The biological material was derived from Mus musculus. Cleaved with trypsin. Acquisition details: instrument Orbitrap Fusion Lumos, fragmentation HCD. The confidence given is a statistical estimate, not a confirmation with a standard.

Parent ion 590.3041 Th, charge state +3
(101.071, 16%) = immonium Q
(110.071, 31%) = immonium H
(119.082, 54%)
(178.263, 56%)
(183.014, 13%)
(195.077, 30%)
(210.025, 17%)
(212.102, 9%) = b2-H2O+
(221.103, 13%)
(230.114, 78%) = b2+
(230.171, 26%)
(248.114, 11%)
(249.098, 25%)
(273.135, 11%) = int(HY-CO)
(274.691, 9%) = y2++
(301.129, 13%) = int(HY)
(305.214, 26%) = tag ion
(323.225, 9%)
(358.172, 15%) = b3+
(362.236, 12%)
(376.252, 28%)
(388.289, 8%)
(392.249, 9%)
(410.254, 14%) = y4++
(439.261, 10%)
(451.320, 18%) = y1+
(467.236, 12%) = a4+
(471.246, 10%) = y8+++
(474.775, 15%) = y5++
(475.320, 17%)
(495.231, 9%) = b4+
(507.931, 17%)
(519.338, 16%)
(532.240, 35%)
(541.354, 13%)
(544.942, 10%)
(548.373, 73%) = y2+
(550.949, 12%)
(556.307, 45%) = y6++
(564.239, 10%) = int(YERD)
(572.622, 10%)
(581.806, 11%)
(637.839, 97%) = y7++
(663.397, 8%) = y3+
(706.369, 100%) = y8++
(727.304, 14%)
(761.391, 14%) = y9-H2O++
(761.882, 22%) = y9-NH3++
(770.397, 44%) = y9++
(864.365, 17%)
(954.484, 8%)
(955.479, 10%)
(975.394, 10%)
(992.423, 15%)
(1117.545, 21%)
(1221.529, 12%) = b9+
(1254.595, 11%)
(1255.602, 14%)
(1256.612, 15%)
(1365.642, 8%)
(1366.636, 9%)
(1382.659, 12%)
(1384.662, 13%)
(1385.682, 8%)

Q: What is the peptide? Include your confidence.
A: TQQHYYERDPK[TMTpro] (99%)